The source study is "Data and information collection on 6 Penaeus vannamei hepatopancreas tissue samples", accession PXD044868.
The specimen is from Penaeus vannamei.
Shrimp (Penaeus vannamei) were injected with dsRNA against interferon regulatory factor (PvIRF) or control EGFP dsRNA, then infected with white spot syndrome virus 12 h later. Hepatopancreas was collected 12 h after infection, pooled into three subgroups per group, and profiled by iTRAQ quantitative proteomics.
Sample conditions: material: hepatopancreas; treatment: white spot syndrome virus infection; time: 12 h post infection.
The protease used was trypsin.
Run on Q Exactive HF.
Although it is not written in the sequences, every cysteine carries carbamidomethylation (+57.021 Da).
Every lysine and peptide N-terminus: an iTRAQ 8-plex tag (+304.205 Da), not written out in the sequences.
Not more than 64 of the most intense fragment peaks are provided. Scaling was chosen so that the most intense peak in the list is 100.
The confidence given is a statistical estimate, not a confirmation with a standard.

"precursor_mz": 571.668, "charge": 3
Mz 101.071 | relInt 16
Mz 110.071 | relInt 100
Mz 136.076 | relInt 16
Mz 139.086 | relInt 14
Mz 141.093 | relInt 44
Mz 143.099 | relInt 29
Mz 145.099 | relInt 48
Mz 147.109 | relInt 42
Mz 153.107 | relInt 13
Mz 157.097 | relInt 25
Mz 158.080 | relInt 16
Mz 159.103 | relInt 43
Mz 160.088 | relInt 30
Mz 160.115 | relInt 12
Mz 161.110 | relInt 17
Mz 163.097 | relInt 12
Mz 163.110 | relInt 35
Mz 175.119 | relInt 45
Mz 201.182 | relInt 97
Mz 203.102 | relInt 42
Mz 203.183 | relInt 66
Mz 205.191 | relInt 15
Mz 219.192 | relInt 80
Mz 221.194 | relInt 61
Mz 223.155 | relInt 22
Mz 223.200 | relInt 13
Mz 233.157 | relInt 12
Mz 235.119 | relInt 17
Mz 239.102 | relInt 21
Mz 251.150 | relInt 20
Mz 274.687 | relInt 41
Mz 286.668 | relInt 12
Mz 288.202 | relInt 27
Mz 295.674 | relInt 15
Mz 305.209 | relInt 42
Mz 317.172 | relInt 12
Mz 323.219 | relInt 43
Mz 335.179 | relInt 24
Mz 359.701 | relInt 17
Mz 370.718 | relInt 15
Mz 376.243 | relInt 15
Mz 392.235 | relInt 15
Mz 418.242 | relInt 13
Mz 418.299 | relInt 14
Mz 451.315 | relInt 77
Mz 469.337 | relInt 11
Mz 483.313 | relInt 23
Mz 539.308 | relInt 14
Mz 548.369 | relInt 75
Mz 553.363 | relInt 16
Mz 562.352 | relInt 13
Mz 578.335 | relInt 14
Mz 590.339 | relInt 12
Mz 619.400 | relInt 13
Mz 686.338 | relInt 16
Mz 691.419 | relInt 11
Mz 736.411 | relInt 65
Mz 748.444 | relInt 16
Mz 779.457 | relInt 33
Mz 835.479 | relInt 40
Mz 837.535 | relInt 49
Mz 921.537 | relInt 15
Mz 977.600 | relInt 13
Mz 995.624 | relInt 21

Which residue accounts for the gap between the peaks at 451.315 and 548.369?
Taking the difference yields 97.054, in agreement with proline (P), residue mass 97.053.

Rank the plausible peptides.
TTTQVVGSSPK
Match probability: 0.98

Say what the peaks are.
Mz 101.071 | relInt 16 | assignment immonium Q
Mz 110.071 | relInt 100 | assignment n/a
Mz 136.076 | relInt 16 | assignment n/a
Mz 139.086 | relInt 14 | assignment n/a
Mz 141.093 | relInt 44 | assignment n/a
Mz 143.099 | relInt 29 | assignment n/a
Mz 145.099 | relInt 48 | assignment n/a
Mz 147.109 | relInt 42 | assignment n/a
Mz 153.107 | relInt 13 | assignment n/a
Mz 157.097 | relInt 25 | assignment n/a
Mz 158.080 | relInt 16 | assignment n/a
Mz 159.103 | relInt 43 | assignment n/a
Mz 160.088 | relInt 30 | assignment n/a
Mz 160.115 | relInt 12 | assignment n/a
Mz 161.110 | relInt 17 | assignment n/a
Mz 163.097 | relInt 12 | assignment n/a
Mz 163.110 | relInt 35 | assignment n/a
Mz 175.119 | relInt 45 | assignment n/a
Mz 201.182 | relInt 97 | assignment n/a
Mz 203.102 | relInt 42 | assignment n/a
Mz 203.183 | relInt 66 | assignment n/a
Mz 205.191 | relInt 15 | assignment n/a
Mz 219.192 | relInt 80 | assignment n/a
Mz 221.194 | relInt 61 | assignment n/a
Mz 223.155 | relInt 22 | assignment n/a
Mz 223.200 | relInt 13 | assignment n/a
Mz 233.157 | relInt 12 | assignment n/a
Mz 235.119 | relInt 17 | assignment n/a
Mz 239.102 | relInt 21 | assignment n/a
Mz 251.150 | relInt 20 | assignment n/a
Mz 274.687 | relInt 41 | assignment y2++
Mz 286.668 | relInt 12 | assignment n/a
Mz 288.202 | relInt 27 | assignment n/a
Mz 295.674 | relInt 15 | assignment n/a
Mz 305.209 | relInt 42 | assignment intact tag
Mz 317.172 | relInt 12 | assignment n/a
Mz 323.219 | relInt 43 | assignment n/a
Mz 335.179 | relInt 24 | assignment n/a
Mz 359.701 | relInt 17 | assignment n/a
Mz 370.718 | relInt 15 | assignment n/a
Mz 376.243 | relInt 15 | assignment n/a
Mz 392.235 | relInt 15 | assignment n/a
Mz 418.242 | relInt 13 | assignment n/a
Mz 418.299 | relInt 14 | assignment n/a
Mz 451.315 | relInt 77 | assignment y1
Mz 469.337 | relInt 11 | assignment n/a
Mz 483.313 | relInt 23 | assignment n/a
Mz 539.308 | relInt 14 | assignment n/a
Mz 548.369 | relInt 75 | assignment y2
Mz 553.363 | relInt 16 | assignment n/a
Mz 562.352 | relInt 13 | assignment n/a
Mz 578.335 | relInt 14 | assignment n/a
Mz 590.339 | relInt 12 | assignment b3-H2O
Mz 619.400 | relInt 13 | assignment n/a
Mz 686.338 | relInt 16 | assignment n/a
Mz 691.419 | relInt 11 | assignment n/a
Mz 736.411 | relInt 65 | assignment b4
Mz 748.444 | relInt 16 | assignment n/a
Mz 779.457 | relInt 33 | assignment y5
Mz 835.479 | relInt 40 | assignment b5
Mz 837.535 | relInt 49 | assignment n/a
Mz 921.537 | relInt 15 | assignment n/a
Mz 977.600 | relInt 13 | assignment y7
Mz 995.624 | relInt 21 | assignment n/a